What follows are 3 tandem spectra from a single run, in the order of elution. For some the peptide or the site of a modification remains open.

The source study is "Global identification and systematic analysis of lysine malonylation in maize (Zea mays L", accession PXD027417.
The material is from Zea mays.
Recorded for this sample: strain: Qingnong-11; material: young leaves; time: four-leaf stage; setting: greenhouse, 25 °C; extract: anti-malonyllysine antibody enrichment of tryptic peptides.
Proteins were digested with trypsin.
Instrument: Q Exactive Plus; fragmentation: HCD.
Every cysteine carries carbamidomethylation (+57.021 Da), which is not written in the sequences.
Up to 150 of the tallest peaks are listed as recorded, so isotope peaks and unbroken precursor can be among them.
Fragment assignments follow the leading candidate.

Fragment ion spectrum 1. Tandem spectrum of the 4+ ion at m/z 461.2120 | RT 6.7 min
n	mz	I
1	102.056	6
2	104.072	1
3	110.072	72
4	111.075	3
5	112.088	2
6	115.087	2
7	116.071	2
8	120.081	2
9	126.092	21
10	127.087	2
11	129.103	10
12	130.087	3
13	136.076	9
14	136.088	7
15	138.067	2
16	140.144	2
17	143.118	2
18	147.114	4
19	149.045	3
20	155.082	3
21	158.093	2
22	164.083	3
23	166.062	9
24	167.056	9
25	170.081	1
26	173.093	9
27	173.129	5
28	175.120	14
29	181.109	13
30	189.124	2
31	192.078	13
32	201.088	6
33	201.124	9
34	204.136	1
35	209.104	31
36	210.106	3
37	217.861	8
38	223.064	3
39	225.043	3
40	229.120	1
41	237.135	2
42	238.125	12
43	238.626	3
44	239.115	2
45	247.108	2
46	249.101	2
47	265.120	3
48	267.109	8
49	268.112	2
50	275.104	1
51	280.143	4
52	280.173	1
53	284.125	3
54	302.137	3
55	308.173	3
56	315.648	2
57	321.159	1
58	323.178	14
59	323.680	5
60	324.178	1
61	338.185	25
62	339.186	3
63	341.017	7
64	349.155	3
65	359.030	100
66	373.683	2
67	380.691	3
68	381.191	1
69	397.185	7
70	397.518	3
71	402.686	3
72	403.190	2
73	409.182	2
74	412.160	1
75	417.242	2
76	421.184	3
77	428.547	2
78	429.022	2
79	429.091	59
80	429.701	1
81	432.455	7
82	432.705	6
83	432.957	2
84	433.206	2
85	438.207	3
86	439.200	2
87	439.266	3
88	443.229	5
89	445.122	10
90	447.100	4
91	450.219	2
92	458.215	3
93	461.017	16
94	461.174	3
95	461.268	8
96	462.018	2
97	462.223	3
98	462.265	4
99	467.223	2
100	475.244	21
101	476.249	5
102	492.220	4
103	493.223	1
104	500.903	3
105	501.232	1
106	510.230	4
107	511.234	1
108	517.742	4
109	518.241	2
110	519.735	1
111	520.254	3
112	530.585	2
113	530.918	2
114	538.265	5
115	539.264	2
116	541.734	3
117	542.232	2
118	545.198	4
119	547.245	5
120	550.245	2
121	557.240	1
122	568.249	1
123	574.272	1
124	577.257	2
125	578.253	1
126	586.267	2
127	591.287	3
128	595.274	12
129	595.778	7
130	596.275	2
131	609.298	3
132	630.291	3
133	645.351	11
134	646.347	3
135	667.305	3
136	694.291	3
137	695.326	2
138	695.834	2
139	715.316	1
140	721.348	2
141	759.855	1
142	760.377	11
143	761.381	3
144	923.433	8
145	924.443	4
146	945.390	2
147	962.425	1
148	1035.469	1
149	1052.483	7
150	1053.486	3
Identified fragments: y1 +R 175.120, y2 +Y 338.185, y3 +H 475.244, y3++ 238.125, y5++ +N(deam)K(mal) 402.686, b2 +AH 209.104, b3 +A 280.143, b4 +E 409.182, b5 +T 510.230, b6 +V 609.298, b7++ +H 373.683, b8++ +E 438.207, b9++ +Y 519.735, b10++ +N(deam) 577.257, y1-NH3 158.093, y2-NH3 321.159, y3-NH3 458.215, b5-H2O 492.220, b6-H2O 591.287, b10-H2O++ 568.249, a2 181.109, a4 381.191, int(AET-H2O) 284.125, int(AET) 302.137, int(HAET) 439.200, int(ETVH) 467.223, int(HEYN(deam)) 545.198, immonium E 102.056, immonium H 110.072, immonium R-NH3 112.088, immonium Y 136.076, immonium H M+1 111.075, b2 M+1 210.106, y3++ M+1 238.626, y2 M+1 339.186, y5++ M+1 403.190, y3 M+1 476.249, b5-H2O M+1 493.223, b5 M+1 511.234
Interpretation: AHAETVHEYN(deam)K(mal)HYR (confidence 90%)
Explained intensity: 32% | Observed mass: 1840.819 Da

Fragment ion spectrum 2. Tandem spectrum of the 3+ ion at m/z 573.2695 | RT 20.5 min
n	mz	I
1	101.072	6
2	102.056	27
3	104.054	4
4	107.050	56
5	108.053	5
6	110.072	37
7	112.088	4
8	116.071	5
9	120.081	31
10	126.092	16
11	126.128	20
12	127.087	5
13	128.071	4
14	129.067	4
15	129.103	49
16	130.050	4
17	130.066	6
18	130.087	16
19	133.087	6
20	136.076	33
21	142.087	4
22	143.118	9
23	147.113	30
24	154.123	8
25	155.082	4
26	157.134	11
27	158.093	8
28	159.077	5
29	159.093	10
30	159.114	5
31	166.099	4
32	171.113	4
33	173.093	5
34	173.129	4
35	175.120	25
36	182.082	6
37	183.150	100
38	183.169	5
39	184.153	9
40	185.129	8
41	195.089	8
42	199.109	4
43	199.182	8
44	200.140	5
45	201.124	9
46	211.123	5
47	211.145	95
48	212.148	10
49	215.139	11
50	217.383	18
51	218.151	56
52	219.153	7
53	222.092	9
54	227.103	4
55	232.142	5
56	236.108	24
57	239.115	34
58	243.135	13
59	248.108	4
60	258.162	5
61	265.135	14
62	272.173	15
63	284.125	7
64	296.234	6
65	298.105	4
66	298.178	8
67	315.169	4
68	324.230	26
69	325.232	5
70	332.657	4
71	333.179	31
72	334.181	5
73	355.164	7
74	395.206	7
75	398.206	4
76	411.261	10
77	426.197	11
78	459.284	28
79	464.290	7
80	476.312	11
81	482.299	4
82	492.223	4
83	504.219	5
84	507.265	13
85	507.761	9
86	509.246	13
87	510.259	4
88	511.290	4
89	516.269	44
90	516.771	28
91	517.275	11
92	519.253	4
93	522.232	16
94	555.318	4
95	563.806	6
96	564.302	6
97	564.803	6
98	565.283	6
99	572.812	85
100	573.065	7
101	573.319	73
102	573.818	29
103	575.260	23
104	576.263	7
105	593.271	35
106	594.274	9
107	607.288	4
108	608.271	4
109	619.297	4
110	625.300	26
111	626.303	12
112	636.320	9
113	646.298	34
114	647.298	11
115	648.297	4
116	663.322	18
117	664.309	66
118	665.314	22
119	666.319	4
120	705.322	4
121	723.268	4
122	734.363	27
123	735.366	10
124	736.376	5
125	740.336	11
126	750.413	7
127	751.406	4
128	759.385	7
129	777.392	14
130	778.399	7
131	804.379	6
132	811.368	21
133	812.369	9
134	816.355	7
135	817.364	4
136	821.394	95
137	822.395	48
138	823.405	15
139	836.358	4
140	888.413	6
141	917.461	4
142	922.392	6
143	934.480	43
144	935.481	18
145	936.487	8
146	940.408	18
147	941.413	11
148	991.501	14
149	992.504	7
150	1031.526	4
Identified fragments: y1 +R 175.120, y2 +G 232.142, y5 +FMP 607.288, y6++ +G 332.657, y7 +F 811.368, b6 664.309, y1-NH3 158.093, y8-NH3 922.392, b6-H2O 646.298, b8-H2O 888.413, immonium Q 101.072, immonium M 104.054, immonium R-NH3 112.088, immonium F 120.081, b6-H2O M+1 647.298, b6-H2O M+2 648.297, b6 M+1 665.314, b6 M+2 666.319, y7 M+1 812.369
Interpretation: M(ox)TSVTQNQFGFMPGR as its M+1 isotope (confidence 65%)
Observed mass: 1716.787 Da (M+1 peak)

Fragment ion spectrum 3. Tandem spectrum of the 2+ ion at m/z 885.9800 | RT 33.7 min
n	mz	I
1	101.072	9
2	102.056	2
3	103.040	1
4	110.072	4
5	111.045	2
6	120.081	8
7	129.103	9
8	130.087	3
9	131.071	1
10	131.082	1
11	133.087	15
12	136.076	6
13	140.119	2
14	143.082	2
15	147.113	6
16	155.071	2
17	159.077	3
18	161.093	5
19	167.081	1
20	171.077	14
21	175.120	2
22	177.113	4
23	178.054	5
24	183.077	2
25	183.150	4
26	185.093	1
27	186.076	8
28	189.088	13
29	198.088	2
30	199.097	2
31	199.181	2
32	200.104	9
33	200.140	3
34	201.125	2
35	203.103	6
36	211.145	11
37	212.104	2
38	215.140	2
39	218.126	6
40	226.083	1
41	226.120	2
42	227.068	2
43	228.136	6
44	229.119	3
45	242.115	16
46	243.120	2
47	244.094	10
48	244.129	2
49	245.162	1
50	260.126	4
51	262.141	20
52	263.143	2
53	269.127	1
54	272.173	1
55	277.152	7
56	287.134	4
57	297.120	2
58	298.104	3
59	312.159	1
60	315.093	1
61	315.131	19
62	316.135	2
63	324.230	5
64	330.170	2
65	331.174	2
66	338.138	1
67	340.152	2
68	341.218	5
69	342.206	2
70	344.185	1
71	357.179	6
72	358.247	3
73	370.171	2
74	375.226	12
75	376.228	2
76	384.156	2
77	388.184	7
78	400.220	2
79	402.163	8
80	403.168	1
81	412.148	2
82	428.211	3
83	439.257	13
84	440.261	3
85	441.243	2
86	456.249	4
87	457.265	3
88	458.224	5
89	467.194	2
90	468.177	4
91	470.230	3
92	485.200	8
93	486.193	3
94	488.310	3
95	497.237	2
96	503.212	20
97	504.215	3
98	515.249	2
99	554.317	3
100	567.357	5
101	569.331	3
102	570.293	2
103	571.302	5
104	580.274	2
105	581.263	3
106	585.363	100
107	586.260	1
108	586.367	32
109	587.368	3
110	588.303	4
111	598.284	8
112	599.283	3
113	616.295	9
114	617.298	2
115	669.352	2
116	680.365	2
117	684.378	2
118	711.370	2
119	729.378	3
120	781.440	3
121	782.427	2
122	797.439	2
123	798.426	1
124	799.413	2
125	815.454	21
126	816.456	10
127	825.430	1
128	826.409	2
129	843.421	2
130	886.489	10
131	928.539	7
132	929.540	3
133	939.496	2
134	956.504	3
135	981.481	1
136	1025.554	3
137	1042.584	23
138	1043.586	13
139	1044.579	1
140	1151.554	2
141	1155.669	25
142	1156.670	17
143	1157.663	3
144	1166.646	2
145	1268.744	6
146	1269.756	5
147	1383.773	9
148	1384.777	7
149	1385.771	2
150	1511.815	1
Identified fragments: y1 +R 175.120, y2 +S 262.141, y3 +L 375.226, y4 +L 488.310, y10 1155.669, b2 +ST 189.088, b3 +A 260.126, b4 +P 357.179, b5 +V 456.249, y10-H2O++ 569.331, y15-NH3++ 782.427, b2-H2O 171.077, b3-H2O 242.115, a2 161.093, immonium Q 101.072, immonium H 110.072, b3-H2O M+1 243.120, y2 M+1 263.143, y3 M+1 376.228, y10 M+1 1156.670, y10 M+2 1157.663
Interpretation: STAPVASHIQTSTLLSR as its M+2 isotope (confidence 70%); alternatively STAPVASHIQ(deam)TSTLLSR as its M+1 isotope (confidence 15%)
The 1 Da shift has two readings: isotope or deamidation.
Observed mass: 1769.945 Da (M+2 peak)